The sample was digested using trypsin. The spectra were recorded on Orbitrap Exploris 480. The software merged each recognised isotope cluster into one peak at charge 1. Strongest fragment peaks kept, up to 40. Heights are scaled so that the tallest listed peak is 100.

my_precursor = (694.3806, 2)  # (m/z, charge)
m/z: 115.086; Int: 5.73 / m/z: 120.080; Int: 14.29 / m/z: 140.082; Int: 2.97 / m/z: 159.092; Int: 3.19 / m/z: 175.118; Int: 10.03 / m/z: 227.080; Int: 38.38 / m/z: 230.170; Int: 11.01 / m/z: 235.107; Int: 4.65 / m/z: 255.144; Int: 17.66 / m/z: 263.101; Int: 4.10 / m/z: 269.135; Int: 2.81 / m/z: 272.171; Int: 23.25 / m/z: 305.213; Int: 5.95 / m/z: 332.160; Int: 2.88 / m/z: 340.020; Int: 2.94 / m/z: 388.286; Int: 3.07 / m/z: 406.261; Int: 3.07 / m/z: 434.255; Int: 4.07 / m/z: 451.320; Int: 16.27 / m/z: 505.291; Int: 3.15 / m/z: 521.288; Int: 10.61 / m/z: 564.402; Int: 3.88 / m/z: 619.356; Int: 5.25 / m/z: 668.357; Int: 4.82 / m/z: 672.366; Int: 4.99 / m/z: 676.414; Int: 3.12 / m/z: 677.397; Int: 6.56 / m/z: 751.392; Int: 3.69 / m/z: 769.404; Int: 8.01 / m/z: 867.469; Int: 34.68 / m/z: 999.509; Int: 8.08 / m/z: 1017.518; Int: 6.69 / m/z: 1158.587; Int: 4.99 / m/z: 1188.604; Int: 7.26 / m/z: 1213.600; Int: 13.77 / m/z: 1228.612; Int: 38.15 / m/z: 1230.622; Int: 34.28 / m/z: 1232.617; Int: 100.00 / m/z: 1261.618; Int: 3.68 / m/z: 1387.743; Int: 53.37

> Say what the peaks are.
120.080,immonium F
175.118,y(1)
255.144,y(2)-NH3
272.171,y(2)
305.213,whole tag
406.261,b(1)
521.288,b(2)
619.356,y(5)
668.357,b(3)
751.392,b(4)-H2O
769.404,b(4)
867.469,y(7)
999.509,b(6)-H2O
1017.518,b(6)
1387.743,parent

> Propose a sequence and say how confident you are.
(+304.21)-TDFTFTVPR [firm, 99%]

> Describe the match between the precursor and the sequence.
The error is -0.1 ppm relative to the theoretical m/z of 694.3807.

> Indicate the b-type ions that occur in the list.
b1, b2, b3, b4 and b6.